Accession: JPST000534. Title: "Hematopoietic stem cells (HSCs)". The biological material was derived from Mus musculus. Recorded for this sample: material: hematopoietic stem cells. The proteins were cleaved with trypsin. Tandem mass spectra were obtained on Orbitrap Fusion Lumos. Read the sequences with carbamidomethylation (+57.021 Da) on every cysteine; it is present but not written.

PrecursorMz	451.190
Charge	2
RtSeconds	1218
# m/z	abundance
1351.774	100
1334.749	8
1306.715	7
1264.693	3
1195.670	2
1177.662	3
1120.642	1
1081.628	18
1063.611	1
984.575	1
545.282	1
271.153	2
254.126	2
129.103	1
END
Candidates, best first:
- DNM(+15.99)FSGSK [tentative]
Measured neutral mass: 900.365 Da
Fragment annotation: 129.103 y1-18